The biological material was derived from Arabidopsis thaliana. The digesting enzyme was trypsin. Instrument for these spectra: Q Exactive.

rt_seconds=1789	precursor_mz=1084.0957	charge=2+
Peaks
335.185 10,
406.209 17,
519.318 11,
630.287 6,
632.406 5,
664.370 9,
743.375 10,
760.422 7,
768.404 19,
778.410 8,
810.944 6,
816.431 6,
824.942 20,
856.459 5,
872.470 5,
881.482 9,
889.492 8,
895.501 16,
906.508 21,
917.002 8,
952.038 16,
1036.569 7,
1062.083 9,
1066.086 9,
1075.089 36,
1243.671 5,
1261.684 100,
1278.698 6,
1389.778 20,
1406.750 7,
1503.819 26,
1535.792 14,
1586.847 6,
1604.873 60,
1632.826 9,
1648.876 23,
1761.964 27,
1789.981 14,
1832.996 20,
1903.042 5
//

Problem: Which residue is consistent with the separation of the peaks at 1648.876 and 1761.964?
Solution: The peaks are 113.088 apart, matching leucine or isoleucine (L/I) with residue mass 113.084.

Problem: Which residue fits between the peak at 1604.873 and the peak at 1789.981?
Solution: The difference is 185.108, which corresponds to lysine (K) with carbamidomethylation, residue mass 185.116.

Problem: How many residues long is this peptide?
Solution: 18 residues.

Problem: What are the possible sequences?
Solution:
- TYLK(cam)TNKPQFQEIIASTK 0.90

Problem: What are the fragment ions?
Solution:
  519.318 y(5)
  630.287 internal PQFQE
  632.406 y(6)
  664.370 b(5)
  743.375 internal PQFQEI
  768.404 b(12)^2
  778.410 b(6)
  816.431 b(13)-17^2
  824.942 b(13)^2
  872.470 y(8)-17
  881.482 b(14)^2
  895.501 y(15)^2
  906.508 b(7)
  917.002 b(15)^2
  952.038 y(16)^2
  1036.569 y(9)
  1075.089 precursor-18^2
  1243.671 y(11)-18
  1261.684 y(11)
  1278.698 b(10)
  1389.778 y(12)
  1406.750 b(11)
  1503.819 y(13)
  1535.792 b(12)
  1586.847 y(14)-18
  1604.873 y(14)
  1648.876 b(13)
  1761.964 b(14)
  1789.981 y(15)
  1832.996 b(15)